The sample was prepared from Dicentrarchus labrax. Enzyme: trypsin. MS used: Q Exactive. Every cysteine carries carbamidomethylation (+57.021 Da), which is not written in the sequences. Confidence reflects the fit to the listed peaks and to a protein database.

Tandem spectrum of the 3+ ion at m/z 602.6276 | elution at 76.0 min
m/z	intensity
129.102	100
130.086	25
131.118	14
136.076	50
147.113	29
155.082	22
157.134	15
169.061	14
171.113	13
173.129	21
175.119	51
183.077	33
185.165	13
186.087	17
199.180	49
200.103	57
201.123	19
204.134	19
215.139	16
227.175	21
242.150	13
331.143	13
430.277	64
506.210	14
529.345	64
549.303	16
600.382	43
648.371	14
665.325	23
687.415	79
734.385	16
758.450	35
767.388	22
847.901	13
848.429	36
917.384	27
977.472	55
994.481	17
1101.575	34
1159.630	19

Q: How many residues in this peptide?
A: A total of 17 residues.

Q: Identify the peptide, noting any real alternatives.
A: AQMMKDPDMASAVAAIR (confident)

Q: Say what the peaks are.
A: 171.113: int. AV; 175.119: y1; 183.077: b2-17; 200.103: b2; 242.150: int. AVA; 331.143: b3; 430.277: y4; 506.210: int. MMKD; 529.345: y5; 600.382: y6; 687.415: y7; 758.450: y8; 917.384: b8; 1101.575: y11

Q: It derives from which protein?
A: Translation initiation factor eIF2B subunit alpha (A0A8C4F267), residues 12 to 28 (other genes whose proteins hold it: 5).

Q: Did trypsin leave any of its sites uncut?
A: Yes, 1; the enzyme did not cut after K5.

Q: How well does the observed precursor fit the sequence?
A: The expected m/z is 602.6284, making the error -1.3 ppm.

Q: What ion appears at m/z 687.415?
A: The peak at m/z 687.415 belongs to y7, i.e. the last 7 residues (SAVAAIR), charge 1+.